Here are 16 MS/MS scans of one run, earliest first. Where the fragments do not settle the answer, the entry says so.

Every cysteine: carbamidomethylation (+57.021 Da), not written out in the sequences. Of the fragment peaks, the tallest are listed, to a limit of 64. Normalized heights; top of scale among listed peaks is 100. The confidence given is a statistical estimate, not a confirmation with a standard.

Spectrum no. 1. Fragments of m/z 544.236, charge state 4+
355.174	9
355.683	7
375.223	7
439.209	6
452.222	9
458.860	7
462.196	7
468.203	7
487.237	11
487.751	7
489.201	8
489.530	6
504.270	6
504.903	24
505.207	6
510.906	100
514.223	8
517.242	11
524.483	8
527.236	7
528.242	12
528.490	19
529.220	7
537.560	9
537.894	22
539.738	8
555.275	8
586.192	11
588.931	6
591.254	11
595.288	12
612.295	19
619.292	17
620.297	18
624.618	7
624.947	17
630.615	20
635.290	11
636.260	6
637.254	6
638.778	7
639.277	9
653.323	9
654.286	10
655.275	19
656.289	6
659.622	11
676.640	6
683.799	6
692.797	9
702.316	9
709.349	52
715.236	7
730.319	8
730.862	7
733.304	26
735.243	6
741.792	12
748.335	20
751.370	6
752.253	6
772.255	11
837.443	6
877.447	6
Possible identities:
1. M[Oxidation]HEGDEGPGHHHKPGLGEGT[Dehydrated]P: 0.50
2. M[Oxidation]HEGDEGPGHHHKPGLGE[Dehydrated]GTP: 0.35
3. another sequence or form: 0.15
Same sequence; the site is what is uncertain.
Peaks accounted for, taking the likeliest candidate: y15+++ 487.237, y10++ 487.751, b13+++ 489.201, precursor-CH4SO++++ 528.242, precursor-CH4SO++++ isotope 528.490, precursor-H2O++++ 539.738, y6+ 555.275, b5+ 586.192, y7+ 612.295, y19+++ 630.615, y13++ 653.323, y8+ 709.349, b6+ 715.236, b13++ 733.304, b7+ 772.255, y9+ 837.443

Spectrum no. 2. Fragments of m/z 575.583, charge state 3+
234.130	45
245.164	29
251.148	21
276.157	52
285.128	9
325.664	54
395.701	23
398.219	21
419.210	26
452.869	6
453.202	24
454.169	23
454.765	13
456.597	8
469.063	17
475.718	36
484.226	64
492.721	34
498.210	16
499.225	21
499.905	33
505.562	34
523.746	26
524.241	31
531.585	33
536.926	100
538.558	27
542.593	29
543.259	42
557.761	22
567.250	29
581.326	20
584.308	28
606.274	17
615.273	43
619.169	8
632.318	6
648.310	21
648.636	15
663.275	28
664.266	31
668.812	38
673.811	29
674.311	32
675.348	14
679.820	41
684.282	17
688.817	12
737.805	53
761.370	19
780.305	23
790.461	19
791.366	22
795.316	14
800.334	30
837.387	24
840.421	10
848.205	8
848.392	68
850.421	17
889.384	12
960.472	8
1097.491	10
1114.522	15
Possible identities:
1. LHFPS[Phospho]SQGEEEKEK: 0.30
2. LHFPSS[Phospho]QGEEEKEK: 0.20
3. another sequence or form: 0.50
Same sequence; the site is what is uncertain.
Peaks accounted for, taking the likeliest candidate: b2+ 251.148, y2+ 276.157, b3+ 398.219, y11-H3PO4++ 615.273, y11++ 664.266, y12-H3PO4++ 688.817, y12++ 737.805, y6+ 791.366, y7+ 848.392

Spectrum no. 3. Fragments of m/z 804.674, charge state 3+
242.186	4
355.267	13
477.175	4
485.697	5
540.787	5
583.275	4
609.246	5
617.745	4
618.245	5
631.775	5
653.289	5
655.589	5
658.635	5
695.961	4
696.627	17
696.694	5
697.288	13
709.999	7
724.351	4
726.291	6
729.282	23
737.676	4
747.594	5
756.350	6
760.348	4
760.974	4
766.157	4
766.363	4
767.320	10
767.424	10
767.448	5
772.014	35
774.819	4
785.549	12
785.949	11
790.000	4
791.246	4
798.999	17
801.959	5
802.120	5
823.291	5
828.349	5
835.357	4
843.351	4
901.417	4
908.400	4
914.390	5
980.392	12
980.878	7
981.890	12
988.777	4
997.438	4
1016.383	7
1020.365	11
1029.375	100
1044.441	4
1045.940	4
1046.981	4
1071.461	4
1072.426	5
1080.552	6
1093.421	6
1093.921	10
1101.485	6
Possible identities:
1. LLKPGEEPSEYTDEEDT[Phospho]KDH: 0.50
2. LLKPGEEPSEYT[Phospho]DEEDTKDH: 0.15
3. another sequence or form: 0.35
Same sequence; the site is what is uncertain.
Peaks accounted for, taking the likeliest candidate: internal LK 242.186, b3+ 355.267, y7++ 477.175, y8-H3PO4++ 485.697, b10++ 540.787, y10-H3PO4++ 617.745, y10-H3PO4++ isotope 618.245, y6-H3PO4+ 726.291, y18+++ 729.282, b7+ 767.424, precursor-H3PO4+++ 772.014, precursor-NH3+++ 798.999, y13++ 823.291, b16-NH3++ 908.400, y17-H3PO4++ 980.392, y17-H2O++ 1020.365, y17++ 1029.375, y18-H3PO4++ 1044.441, b18++ 1071.461, b10+ 1080.552, y18++ 1093.421, y18++ isotope 1093.921

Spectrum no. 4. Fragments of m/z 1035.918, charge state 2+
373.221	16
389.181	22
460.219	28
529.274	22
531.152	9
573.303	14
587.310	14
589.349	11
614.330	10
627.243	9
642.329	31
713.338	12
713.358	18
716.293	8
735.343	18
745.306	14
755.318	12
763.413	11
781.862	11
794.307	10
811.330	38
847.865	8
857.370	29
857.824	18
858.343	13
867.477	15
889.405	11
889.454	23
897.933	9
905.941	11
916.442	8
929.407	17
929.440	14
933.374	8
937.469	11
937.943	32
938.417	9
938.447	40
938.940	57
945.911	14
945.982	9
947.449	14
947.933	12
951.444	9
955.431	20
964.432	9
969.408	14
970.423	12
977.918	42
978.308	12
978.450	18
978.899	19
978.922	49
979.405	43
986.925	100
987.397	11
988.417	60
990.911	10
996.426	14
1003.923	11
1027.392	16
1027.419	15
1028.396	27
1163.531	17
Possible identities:
1. M[Oxidation]LQAIS[Phospho]PKQS[Phospho]PSSS[Phospho]PTR: 0.75
2. M[Oxidation]LQAIS[Phospho]PKQS[Phospho]PSS[Phospho]SPTR: 0.15
Same sequence; the site is what is uncertain.
Peaks accounted for, taking the likeliest candidate: y3+ 373.221, b3+ 389.181, b4+ 460.219, y5-H3PO4+ 529.274, b5+ 573.303, y5+ 627.243, b6-H3PO4+ 642.329, y7-H3PO4+ 713.358, y7-NH3+ 794.307, y7+ 811.330, b8-H3PO4+ 867.477, b8-H2O+ 947.449, precursor-H3PO4++ 986.925, precursor-CH4SO++ 1003.923, precursor-NH3++ 1027.419

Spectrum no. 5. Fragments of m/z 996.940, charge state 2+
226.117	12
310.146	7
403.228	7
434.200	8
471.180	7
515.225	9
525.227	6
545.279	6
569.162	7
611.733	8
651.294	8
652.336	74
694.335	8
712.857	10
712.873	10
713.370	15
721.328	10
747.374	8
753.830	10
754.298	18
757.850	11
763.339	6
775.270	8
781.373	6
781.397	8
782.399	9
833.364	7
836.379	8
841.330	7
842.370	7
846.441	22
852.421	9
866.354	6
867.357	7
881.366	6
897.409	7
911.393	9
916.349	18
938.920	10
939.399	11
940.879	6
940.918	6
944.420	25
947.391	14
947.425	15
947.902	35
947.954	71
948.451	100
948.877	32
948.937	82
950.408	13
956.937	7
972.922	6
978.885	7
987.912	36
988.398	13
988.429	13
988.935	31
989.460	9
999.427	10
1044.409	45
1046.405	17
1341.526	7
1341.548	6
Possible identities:
1. ATGGDS[Phospho]PHLQPAEPPGEPR: 0.35
2. another sequence or form: 0.65
Peaks accounted for: b6-H3PO4+ 471.180, b6+ 569.162, y6+ 652.336, y13++ 712.873, y13++ isotope 713.370, y14-H3PO4++ 747.374, y7+ 781.373, y8+ 852.421, b9+ 916.349, precursor-H3PO4++ 947.954, precursor-H3PO4++ isotope 948.451, precursor-NH3++ 988.429, b10+ 1044.409, b13+ 1341.548

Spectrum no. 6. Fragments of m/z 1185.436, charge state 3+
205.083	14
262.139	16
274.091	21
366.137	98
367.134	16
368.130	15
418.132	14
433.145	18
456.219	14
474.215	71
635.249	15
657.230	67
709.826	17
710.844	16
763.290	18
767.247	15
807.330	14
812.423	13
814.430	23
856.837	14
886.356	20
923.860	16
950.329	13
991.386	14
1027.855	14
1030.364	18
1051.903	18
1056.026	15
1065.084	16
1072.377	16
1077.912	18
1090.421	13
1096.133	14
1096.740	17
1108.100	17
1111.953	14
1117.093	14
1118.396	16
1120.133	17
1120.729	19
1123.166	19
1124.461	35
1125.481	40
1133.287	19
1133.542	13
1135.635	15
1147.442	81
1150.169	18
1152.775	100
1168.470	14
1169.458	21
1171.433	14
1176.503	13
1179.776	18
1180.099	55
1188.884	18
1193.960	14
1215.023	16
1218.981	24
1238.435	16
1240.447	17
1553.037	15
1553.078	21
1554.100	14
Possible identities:
1. VS[Phospho]PS[Phospho]PSQES[Phospho]LSSSKSDTDTGVCSGTDEDPDDK: 0.20
2. VS[Phospho]PS[Phospho]PSQESLSSSKS[Phospho]DTDTGVCSGTDEDPDDK: 0.15
3. another sequence or form: 0.65
Same sequence; the site is what is uncertain.
Peaks accounted for, taking the likeliest candidate: y2+ 262.139, b4-H3PO4+ 433.145, y4+ 474.215, b17-H3PO4++ 923.860, y9+ 991.386, b18++ 1030.364, b19-NH3++ 1072.377, y30+++ 1096.740, precursor-H3PO4+++ 1152.775, precursor-NH3+++ 1179.776, y11+ 1238.435

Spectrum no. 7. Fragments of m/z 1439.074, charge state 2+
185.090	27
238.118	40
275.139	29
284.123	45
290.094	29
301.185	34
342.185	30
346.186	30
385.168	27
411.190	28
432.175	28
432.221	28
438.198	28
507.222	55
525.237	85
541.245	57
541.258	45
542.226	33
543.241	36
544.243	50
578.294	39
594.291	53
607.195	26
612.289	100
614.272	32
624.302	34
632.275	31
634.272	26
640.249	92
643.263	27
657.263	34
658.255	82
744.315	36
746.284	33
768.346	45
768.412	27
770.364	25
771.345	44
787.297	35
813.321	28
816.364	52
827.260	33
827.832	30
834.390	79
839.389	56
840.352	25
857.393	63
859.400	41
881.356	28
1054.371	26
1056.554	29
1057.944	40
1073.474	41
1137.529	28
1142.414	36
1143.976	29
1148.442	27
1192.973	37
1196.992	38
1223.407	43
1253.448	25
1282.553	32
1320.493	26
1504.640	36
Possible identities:
1. SPVQEASSATDTDTNSQEDPADTAS[Phospho]VSS: 0.30
2. SPVQEASSATDTDTNS[Phospho]QEDPADTASVSS: 0.20
3. SPVQEASSATDTDTNSQEDPADT[Phospho]ASVSS: 0.10
4. SPVQEASSATDTDTNSQEDPADTASVSS[Phospho]: 0.10
5. another sequence or form: 0.30
Same sequence; the site is what is uncertain.
Peaks accounted for, taking the likeliest candidate: b2+ 185.090, internal DPA 284.123, internal PADT 385.168, b5+ 541.258, b6-H2O+ 594.291, b6+ 612.289, b8-H2O+ 768.346, y9-H3PO4+ 816.364, b9-H2O+ 839.389, b9-NH3+ 840.352, b9+ 857.393, b11+ 1073.474, b15+ 1504.640

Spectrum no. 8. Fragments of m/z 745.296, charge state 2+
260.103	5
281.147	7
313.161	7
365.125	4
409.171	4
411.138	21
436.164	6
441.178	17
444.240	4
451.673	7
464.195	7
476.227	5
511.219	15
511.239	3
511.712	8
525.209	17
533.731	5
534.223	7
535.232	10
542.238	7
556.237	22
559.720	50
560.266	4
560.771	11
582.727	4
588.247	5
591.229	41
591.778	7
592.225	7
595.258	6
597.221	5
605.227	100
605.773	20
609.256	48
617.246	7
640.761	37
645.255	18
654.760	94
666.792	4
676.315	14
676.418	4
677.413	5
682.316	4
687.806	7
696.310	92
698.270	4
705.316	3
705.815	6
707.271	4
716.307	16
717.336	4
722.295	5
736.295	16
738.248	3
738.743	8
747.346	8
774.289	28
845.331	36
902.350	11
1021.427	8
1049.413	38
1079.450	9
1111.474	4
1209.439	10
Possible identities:
1. SRS[Phospho]PHEAGFCVY: 0.95
Residues the ladder does not order: S1-S3, P4-H5
Peaks accounted for: internal CV 260.103, y2+ 281.147, b3-H3PO4+ 313.161, internal GFC 365.125, b3+ 411.138, internal AGFC 436.164, y3+ 441.178, b8++ 451.673, internal GFCV 464.195, b9-H3PO4++ 476.227, b9++ 525.209, b10-H3PO4++ 556.237, y4+ 588.247, b10++ 605.227, b11-H3PO4++ 605.773, b5+ 645.255, b11++ 654.760, b6-H3PO4+ 676.315, precursor-H3PO4++ 696.310, y6+ 716.307, precursor-H2O++ 736.295, b7-H3PO4+ 747.346, b6+ 774.289, b7+ 845.331, b8+ 902.350, a9+ 1021.427, b9+ 1049.413, y9+ 1079.450, b10-H3PO4+ 1111.474, b10+ 1209.439

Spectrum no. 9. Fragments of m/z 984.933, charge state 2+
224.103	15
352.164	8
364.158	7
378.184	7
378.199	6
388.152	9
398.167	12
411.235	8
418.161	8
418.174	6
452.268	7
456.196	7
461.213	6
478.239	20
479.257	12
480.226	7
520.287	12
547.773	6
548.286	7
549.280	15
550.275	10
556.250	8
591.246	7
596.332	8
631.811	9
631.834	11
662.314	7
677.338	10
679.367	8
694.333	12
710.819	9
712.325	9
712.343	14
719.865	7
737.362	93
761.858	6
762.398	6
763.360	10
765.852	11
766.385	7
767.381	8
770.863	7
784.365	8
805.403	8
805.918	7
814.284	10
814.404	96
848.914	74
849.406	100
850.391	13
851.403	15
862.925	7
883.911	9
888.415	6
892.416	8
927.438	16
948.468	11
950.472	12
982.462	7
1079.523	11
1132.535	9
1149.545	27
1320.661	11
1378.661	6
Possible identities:
1. SSS[Phospho]PGPGGLGGSVHYATMAR: 0.90
2. S[Phospho]SSPGPGGLGGSVHYATMAR: 0.05
Same sequence; the site is what is uncertain.
Residues the ladder does not order: S1-S3, P4-G5, P6-G8, G10-S12, T17-R20
Peaks accounted for, taking the likeliest candidate: b5-H3PO4+ 398.167, y4-NH3+ 461.213, y4+ 478.239, internal PGPGGL 479.257, y5+ 549.280, y12++ 631.811, y6-H2O+ 694.333, y6+ 712.343, y15++ 737.362, y17-H2O++ 805.403, y17++ 814.404, y18-H3PO4++ 848.914, y7+ 849.406, y19-H3PO4++ 892.416, y8+ 948.468, y11-NH3+ 1132.535, y11+ 1149.545

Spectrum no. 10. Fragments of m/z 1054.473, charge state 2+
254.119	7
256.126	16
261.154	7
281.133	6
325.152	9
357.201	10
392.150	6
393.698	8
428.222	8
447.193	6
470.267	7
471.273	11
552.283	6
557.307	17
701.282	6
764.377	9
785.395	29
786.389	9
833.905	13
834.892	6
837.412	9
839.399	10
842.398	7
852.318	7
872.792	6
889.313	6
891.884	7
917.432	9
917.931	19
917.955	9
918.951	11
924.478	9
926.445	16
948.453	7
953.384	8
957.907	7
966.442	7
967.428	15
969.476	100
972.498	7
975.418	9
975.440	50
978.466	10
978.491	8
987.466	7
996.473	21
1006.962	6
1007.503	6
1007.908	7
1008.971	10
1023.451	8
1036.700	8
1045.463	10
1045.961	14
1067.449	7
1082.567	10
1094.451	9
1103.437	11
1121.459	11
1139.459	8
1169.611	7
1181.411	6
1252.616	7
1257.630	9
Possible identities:
1. GTPASS[Phospho]PSSSSLPSPMSPTPR: 0.80
2. GTPAS[Phospho]SPSSSSLPSPMSPTPR: 0.15
Same sequence; the site is what is uncertain.
Peaks accounted for, taking the likeliest candidate: b3+ 256.126, y4+ 470.267, y5+ 557.307, y15++ 764.377, y7+ 785.395, y17-H3PO4++ 842.398, b9+ 852.318, y19-H3PO4++ 926.445, y19-H2O++ 966.442, y9+ 969.476, y19++ 975.440, precursor-H2O++ 1045.463, precursor-NH3++ 1045.961, y10+ 1082.567, b12-H2O+ 1121.459, b12+ 1139.459, y11+ 1169.611

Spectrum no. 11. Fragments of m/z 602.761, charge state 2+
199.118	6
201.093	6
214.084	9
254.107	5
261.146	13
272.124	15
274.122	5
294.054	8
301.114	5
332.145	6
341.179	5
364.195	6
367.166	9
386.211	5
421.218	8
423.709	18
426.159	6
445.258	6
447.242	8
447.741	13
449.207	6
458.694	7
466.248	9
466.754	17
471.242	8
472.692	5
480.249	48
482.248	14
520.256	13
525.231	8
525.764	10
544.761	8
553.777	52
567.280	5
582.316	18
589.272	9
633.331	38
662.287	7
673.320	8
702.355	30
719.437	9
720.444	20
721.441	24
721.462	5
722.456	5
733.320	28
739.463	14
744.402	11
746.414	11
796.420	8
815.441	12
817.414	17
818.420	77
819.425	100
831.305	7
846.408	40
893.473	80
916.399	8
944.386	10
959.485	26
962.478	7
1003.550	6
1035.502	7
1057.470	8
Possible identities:
1. GSS[Phospho]PDVHALLE: 0.70
2. GS[Phospho]SPDVHALLE: 0.30
Same sequence; the site is what is uncertain.
Peaks accounted for, taking the likeliest candidate: b3-H3PO4+ 214.084, y2+ 261.146, b8-H3PO4++ 367.166, b9-H3PO4++ 423.709, b5-H3PO4+ 426.159, y4+ 445.258, y8++ 447.242, b9++ 472.692, b10-H3PO4++ 480.249, b6-H3PO4+ 525.231, precursor-H3PO4++ 553.777, y5+ 582.316, internal PDVHAL 633.331, b7-H3PO4+ 662.287, b8-H3PO4+ 733.320, y7+ 796.420, b8+ 831.305, b9-H3PO4+ 846.408, y8+ 893.473, b9+ 944.386, b10-H3PO4+ 959.485, y9-H3PO4+ 962.478, b10+ 1057.470

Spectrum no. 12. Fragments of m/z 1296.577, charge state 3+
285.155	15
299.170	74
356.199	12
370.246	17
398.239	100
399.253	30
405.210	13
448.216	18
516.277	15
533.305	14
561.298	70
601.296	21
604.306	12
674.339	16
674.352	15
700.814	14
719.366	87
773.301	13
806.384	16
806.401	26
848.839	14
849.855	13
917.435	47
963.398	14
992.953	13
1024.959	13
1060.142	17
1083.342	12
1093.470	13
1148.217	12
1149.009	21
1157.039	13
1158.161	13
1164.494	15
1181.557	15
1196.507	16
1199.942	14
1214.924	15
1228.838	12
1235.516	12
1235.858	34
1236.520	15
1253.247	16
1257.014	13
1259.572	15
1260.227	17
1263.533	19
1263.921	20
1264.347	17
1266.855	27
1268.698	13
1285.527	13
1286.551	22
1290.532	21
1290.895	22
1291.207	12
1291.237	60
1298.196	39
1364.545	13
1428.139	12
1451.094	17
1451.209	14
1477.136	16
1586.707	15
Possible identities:
1. AINVYGTSEPSQESELTTVGEKPEEPKDEVEVS[Phospho]DD: 0.25
2. AINVYGTSEPSQES[Phospho]ELTTVGEKPEEPKDEVEVSDD: 0.10
3. AINVYGTSEPSQESELTT[Phospho]VGEKPEEPKDEVEVSDD: 0.10
4. AINVYGTSEPS[Phospho]QESELTTVGEKPEEPKDEVEVSDD: 0.05
5. another sequence or form: 0.50
Same sequence; the site is what is uncertain.
Peaks accounted for, taking the likeliest candidate: b3+ 299.170, a4+ 370.246, b4+ 398.239, a5+ 533.305, b5+ 561.298, b6-NH3+ 601.296, b7+ 719.366, b8+ 806.401, b9-H2O+ 917.435, precursor-H3PO4+++ 1263.921, precursor-NH3+++ 1290.895, precursor-NH3+++ isotope 1291.237, y26-H3PO4++ 1428.139, b27++ 1451.209, y26++ 1477.136, y29-H3PO4++ 1586.707

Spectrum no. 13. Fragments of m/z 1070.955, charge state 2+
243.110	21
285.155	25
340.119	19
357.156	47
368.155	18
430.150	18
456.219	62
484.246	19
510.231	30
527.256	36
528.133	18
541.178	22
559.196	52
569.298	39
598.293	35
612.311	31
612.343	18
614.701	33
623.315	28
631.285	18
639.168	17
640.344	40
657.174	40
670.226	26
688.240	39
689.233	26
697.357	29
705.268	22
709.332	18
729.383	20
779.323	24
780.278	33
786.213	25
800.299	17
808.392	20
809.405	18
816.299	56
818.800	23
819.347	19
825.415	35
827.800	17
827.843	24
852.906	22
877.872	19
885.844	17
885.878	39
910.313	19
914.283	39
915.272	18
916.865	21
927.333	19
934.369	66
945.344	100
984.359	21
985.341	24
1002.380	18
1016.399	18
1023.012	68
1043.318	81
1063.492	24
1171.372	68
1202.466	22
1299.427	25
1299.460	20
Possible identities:
1. TSGS[Phospho]DEEQEGAGAINQNVALA: 0.35
2. TS[Phospho]GSDEEQEGAGAINQNVALA: 0.30
3. T[Phospho]SGSDEEQEGAGAINQNVALA: 0.25
Same sequence; the site is what is uncertain.
Peaks accounted for, taking the likeliest candidate: internal NVA 285.155, b5-H3PO4+ 430.150, internal NQNV 456.219, b5+ 528.133, b6-H3PO4+ 559.196, b6-H2O+ 639.168, b6+ 657.174, b7-H3PO4+ 688.240, y7+ 729.383, b7+ 786.213, b8-H3PO4+ 816.299, b8+ 914.283, b9-H3PO4+ 945.344, b9+ 1043.318, b11+ 1171.372, b13+ 1299.427

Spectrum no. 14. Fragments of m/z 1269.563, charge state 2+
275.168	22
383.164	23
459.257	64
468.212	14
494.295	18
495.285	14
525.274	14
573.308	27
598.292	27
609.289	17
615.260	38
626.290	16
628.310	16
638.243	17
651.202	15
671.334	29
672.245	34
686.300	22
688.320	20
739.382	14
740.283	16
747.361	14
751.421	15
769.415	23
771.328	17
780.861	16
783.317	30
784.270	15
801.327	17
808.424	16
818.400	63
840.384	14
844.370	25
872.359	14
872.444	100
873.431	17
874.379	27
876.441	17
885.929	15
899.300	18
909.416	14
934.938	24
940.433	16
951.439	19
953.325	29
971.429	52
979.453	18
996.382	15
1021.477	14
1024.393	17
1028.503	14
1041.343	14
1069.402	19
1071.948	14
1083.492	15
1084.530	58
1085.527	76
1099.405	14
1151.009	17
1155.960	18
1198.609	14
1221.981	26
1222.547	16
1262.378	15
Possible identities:
1. S[Phospho]LSDTEADAVSGQLPDPTTNPSAGK: 0.85
2. another sequence or form: 0.15
Residues the ladder does not order: S1-D4, T5-A7, A9-V10, S11-L14, P15-D16, P17-T19, P21-S22, A23-K25
Peaks accounted for: y3+ 275.168, y5+ 459.257, y6+ 573.308, b6-H3PO4+ 615.260, b7-H3PO4+ 686.300, b7+ 784.270, b8-H3PO4+ 801.327, b9-H3PO4+ 872.359, y9+ 872.444, b8+ 899.300, b10-H3PO4+ 971.429, y21++ 1028.503, b10+ 1069.402, y11+ 1084.530, y11+ isotope 1085.527

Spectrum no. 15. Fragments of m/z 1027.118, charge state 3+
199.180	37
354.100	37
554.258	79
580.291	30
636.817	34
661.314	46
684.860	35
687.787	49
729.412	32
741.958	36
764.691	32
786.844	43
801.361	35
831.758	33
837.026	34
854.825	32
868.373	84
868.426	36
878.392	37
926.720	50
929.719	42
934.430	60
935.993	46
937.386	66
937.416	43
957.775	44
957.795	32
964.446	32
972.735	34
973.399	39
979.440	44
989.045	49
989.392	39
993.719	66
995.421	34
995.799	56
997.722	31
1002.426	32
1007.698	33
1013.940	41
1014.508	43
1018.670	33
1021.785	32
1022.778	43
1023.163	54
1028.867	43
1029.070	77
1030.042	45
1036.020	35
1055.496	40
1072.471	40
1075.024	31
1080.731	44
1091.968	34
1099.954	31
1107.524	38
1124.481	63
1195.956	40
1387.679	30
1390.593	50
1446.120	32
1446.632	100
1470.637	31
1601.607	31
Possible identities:
1. RDPSSNDINGGMEPTPSTVSTPS[Phospho]PSADLLG: 0.40
2. RDPSSNDINGGMEPTPSTVST[Phospho]PSPSADLLG: 0.05
3. another sequence or form: 0.55
Same sequence; the site is what is uncertain.
Peaks accounted for, taking the likeliest candidate: b8-NH3+ 868.373, b17++ 878.392, b21++ 1072.471, y11+ 1124.481, b28++ 1446.120, b28++ isotope 1446.632, b14+ 1470.637

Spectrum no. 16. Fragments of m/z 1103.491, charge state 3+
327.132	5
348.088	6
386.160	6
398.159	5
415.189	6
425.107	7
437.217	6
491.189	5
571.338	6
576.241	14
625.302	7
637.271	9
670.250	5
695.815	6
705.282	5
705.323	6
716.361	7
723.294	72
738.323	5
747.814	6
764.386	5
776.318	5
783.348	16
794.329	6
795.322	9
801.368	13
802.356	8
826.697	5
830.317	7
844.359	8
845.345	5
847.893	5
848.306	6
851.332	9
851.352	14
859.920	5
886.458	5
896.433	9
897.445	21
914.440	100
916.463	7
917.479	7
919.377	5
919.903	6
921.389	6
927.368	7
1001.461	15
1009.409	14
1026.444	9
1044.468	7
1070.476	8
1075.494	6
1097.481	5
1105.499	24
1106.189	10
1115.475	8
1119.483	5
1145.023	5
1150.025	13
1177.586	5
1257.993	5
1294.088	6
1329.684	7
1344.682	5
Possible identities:
1. EGSLGDELLPLGYSEPEQQEGASAGAPS[Phospho]PTLE: 0.55
2. EGSLGDELLPLGYSEPEQQEGASAGAPSPT[Phospho]LE: 0.05
3. another sequence or form: 0.40
Same sequence; the site is what is uncertain.
Peaks accounted for, taking the likeliest candidate: internal PS[Phospho]PTL 576.241, y6-H2O+ 705.282, y6+ 723.294, y7-H2O+ 776.318, b8-H2O+ 783.348, y7+ 794.329, b8+ 801.368, y8+ 851.352, b9-H2O+ 896.433, b9+ 914.440, y10+ 1009.409, precursor-H2O+++ 1097.481, y12-H2O+ 1119.483, b13+ 1344.682

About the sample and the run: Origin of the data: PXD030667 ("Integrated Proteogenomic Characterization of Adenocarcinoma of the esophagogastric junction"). The material is from Homo sapiens. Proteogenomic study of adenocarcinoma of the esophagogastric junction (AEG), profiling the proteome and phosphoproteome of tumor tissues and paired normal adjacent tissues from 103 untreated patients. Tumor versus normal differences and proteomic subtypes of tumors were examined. Digestion enzyme: trypsin. The spectra were recorded on autoflex.